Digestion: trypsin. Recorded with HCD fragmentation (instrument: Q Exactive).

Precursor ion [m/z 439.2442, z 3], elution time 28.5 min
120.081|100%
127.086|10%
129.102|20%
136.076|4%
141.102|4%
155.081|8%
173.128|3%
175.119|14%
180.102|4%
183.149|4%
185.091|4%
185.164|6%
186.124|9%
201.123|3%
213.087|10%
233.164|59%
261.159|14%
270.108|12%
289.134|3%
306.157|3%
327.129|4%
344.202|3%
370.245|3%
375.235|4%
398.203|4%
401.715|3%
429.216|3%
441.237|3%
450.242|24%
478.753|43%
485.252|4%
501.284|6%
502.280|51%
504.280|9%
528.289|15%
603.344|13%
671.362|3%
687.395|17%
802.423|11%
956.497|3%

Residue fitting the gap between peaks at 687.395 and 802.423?
The two peaks differ by 115.028; this matches aspartate (D), residue mass 115.027.

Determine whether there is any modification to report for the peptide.
No, none to report.

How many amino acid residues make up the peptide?
Peptide length = 12 residues.

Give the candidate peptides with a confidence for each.
FLVGPDGKPVMR
Certainty: 99%

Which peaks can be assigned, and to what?
120.081 is immonium F; 127.086 is int(GP-CO); 155.081 is int(GP); 175.119 is y1+; 185.091 is int(PD-CO); 186.124 is int(GK); 213.087 is int(PD); 233.164 is a2+; 261.159 is b2+; 270.108 is int(GPD); 289.134 is y2-NH3+; 306.157 is y2+; 327.129 is int(GPDG); 344.202 is y6++; 398.203 is int(PDGK); 401.715 is y7++; 441.237 is y8-H2O++; 450.242 is y8++; 478.753 is y9++; 485.252 is y4-NH3+; 502.280 is y4+; 528.289 is y10++; 687.395 is y6+; 802.423 is y7+; 956.497 is y9+